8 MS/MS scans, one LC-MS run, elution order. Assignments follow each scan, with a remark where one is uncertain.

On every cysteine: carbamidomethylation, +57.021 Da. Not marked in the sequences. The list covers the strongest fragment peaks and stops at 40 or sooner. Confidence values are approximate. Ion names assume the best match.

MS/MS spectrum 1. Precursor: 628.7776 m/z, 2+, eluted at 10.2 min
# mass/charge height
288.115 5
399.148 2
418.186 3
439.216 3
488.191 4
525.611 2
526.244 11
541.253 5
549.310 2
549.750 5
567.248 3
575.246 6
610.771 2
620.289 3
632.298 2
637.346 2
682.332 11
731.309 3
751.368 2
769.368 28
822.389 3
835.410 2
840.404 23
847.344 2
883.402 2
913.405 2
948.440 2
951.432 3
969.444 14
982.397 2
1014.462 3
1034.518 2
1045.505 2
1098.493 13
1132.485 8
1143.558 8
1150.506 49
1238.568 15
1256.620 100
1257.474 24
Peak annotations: 439.216 (y3); 526.244 (y4); 682.332 (y6); 769.368 (y7); 840.404 (y8); 969.444 (y9); 1098.493 (y10); 549.750 (y10^2+); 288.115 (b3); 488.191 (b5); 731.309 (b8); 751.368 (y7-18); 822.389 (y8-18); 951.432 (y9-18); 399.148 (b4-18)
Best match: SAEEASGVSYEK (confidence 0.99)
Modified residues: none | Backbone bonds with an ion: 7 of 11 | Organism: Periconia digitata | Precursor neutral mass: 1255.541 Da | Residues whose order the peaks leave open: S1-A2, G7-V8, Y10-K12

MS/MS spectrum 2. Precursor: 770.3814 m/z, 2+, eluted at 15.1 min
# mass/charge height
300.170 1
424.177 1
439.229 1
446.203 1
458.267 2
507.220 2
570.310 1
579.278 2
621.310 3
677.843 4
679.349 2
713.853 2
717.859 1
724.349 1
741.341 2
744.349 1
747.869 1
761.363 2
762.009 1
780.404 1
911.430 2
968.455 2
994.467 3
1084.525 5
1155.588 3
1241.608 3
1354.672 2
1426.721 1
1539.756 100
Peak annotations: 458.267 (y4); 780.404 (y7); 911.430 (y8); 1241.608 (y12); 621.310 (y12^2+); 1354.672 (y13); 677.843 (y13^2+); 968.455 (b10); 994.467 (y9-18); 439.229 (b5-18); 761.363 (precursor-18^2+); 1539.756 (precursor)
Best match: NALSAATMAHNPSVR (confidence 0.90)
Modified residues: none | Backbone bonds with an ion: 6 of 14 | Organism: Periconia digitata | Precursor neutral mass: 1538.748 Da | Residues whose order the peaks leave open: N1-A2, S4-T7, A9-H10, P12-R15

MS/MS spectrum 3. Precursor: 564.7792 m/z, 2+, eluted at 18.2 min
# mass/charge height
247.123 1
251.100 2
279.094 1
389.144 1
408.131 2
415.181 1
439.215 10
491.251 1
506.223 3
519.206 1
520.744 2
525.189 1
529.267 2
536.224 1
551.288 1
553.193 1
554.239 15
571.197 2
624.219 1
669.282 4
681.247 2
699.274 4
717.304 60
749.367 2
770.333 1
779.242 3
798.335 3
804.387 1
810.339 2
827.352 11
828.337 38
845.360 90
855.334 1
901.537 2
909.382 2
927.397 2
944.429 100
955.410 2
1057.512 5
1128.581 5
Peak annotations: 439.215 (y3); 554.239 (y4); 717.304 (y5); 845.360 (y6); 944.429 (y7); 1057.512 (y8); 827.352 (y6-18); 828.337 (y6-17); 927.397 (y7-17); 520.744 (y8-17^2+); 251.100 (internal YD-28); 279.094 (internal YD); 506.223 (internal VQYD); 571.197 (internal YDYE)
Best match: ALVQYDYEK (confidence 0.99)
Modified residues: none | Backbone bonds with an ion: 6 of 8 | Organism: Periconia digitata | Precursor neutral mass: 1127.544 Da | Residues whose order the peaks leave open: Y7-K9

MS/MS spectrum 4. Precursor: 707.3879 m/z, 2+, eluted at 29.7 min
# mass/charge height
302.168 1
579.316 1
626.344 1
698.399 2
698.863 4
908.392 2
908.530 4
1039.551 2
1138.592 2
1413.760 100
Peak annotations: 908.530 (b8); 1039.551 (b9); 698.399 (precursor-18^2+)
Best match: RPVLLVDDMIDK (confidence 0.60)
Precursor neutral mass: 1412.761 Da

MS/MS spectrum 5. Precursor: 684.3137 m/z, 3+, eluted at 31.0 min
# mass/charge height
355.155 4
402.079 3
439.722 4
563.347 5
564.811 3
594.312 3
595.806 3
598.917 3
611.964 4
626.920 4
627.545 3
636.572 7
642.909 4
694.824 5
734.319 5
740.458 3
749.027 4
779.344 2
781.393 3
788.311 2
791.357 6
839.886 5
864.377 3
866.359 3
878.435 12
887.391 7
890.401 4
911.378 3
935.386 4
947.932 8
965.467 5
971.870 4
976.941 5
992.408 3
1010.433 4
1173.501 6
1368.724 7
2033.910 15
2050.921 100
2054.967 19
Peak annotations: 781.393 (y7); 878.435 (y8); 439.722 (y8^2+); 839.886 (y14^2+); 890.401 (y15^2+); 947.932 (y16^2+); 734.319 (b7); 1010.433 (b9); 1173.501 (b10); 355.155 (b4-18); 2050.921 (precursor)
Best match: VGDTVDFEFYPPDHSVAR (confidence 0.90)
Modified residues: none | Backbone bonds with an ion: 7 of 17 | Organism: Periconia digitata | Precursor neutral mass: 2049.919 Da | Residues whose order the peaks leave open: V1-G2, V5-F7, E8-F9, P12-R18

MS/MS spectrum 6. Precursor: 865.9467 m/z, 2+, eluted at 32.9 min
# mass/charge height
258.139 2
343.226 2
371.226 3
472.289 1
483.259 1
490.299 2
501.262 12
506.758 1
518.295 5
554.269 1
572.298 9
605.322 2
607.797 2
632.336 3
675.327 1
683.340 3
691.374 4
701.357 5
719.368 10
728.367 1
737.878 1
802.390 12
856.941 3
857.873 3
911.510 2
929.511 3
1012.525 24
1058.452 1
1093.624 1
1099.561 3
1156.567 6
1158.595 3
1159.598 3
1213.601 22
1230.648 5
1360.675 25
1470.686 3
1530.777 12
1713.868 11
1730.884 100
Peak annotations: 501.262 (y4); 572.298 (y5); 701.357 (y6); 802.390 (y7); 1012.525 (y9); 1099.561 (y10); 1156.567 (y11); 1213.601 (y12); 1360.675 (y13); 1530.777 (y15); 371.226 (b4); 518.295 (b5); 632.336 (b7); 719.368 (b8); 929.511 (b10); 1159.598 (b12); 1230.648 (b13); 483.259 (y4-18); 683.340 (y6-18); 728.367 (y14-18^2+); 911.510 (b10-18); 490.299 (a5); 691.374 (a8); 856.941 (precursor-18^2+); 1730.884 (precursor)
Best match: SLGLFGGSPITEAPQEK (confidence 0.99)
Modified residues: none | Backbone bonds with an ion: 10 of 16 | Organism: Periconia digitata | Precursor neutral mass: 1729.879 Da | Residues whose order the peaks leave open: S1-L2, G3-L4, P9-I10, P14-K17

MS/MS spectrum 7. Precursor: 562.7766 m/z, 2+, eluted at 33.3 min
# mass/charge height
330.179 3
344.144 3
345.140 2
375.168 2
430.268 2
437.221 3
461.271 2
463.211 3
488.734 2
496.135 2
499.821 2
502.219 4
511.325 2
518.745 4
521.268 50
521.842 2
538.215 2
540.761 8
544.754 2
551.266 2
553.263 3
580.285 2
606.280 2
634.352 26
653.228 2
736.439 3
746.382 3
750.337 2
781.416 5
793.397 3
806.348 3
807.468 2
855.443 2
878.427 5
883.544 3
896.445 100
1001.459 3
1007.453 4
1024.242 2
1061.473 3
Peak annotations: 521.268 (y4); 634.352 (y5); 781.416 (y6); 896.445 (y7); 344.144 (b3); 878.427 (y7-18)
Best match: DIDFLPNYK (confidence 0.99)
Modified residues: none | Backbone bonds with an ion: 4 of 8 | Organism: Periconia digitata | Precursor neutral mass: 1123.539 Da | Residues whose order the peaks leave open: D1-I2, P6-K9

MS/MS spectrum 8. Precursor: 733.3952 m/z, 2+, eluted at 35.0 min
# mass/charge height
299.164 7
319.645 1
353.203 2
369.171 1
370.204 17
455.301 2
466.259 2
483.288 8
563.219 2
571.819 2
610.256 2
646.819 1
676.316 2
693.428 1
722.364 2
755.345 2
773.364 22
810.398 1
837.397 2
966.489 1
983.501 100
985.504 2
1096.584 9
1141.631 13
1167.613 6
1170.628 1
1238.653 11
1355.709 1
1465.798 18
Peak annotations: 676.316 (y6); 773.364 (y7); 983.501 (y9); 1096.584 (y10); 1167.613 (y11); 1238.653 (y12); 370.204 (b4); 483.288 (b5); 693.428 (b7); 755.345 (y7-18); 966.489 (y9-17); 466.259 (b5-17)
Best match: NIAAIPIPLGEDDK (confidence 0.90)
Modified residues: none | Backbone bonds with an ion: 6 of 13 | Organism: Periconia digitata | Precursor neutral mass: 1464.776 Da | Residues whose order the peaks leave open: N1-I2, P6-I7, L9-K14

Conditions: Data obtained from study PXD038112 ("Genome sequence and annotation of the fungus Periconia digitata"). In terms of species, the sample is from Periconia digitata. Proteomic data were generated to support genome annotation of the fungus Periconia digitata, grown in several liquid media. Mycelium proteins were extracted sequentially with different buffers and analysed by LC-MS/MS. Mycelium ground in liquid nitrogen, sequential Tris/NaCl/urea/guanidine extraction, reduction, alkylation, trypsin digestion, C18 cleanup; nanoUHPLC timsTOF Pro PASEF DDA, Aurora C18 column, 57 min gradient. The sample: strain: Y3 (CNCM I-4278); material: mycelium. The sample was digested using trypsin. The instrument used was timsTOF Pro.